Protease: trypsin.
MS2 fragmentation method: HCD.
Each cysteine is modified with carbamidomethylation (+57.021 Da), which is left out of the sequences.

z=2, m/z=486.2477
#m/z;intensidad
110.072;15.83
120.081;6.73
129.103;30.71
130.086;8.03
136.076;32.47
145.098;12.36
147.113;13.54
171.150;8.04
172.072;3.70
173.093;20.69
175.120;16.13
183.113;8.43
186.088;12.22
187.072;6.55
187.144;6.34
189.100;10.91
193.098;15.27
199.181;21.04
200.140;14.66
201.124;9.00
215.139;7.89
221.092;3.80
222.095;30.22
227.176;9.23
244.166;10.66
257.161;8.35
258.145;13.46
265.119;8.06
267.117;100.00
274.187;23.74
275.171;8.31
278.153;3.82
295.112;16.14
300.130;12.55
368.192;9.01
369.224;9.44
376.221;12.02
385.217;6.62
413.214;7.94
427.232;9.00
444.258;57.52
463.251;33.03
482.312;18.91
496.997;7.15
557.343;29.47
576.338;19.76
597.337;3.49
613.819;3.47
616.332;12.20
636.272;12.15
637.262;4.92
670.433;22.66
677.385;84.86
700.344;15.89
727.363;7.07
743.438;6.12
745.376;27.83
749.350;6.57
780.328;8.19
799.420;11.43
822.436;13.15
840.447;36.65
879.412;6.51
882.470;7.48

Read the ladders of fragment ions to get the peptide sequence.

The precursor, m/z 486.2477 with charge state 2+, has neutral mass 970.481 Da.

For the y series, read from the C-terminus and start from water plus a proton (19.018):
y1 147.113: +128.095 = K
y2 275.171: +128.058 = Q
y3 376.221: +101.050 = T
y4 463.251: +87.030 = S
y5 576.338: +113.087 = L/I
y6 677.385: +101.047 = T
y7 840.447: +163.062 = Y
Spacing between the final y ion and MH+: 131.04 = M

Result: MYTLSTQK, 970.479 Da (calculated). Telling L from I takes more than these masses.

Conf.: 99%
Annotation: 129.103: y1-H2O | 130.086: y1-NH3 | 136.076: Imm-Y | 147.113: y1 | 257.161: y2-H2O | 258.145: y2-NH3 | 267.117: a2 | 275.171: y2 | 295.112: b2 | 376.221: y3 | 463.251: y4 | 576.338: y5 | 677.385: y6 | 822.436: y7-H2O | 840.447: y7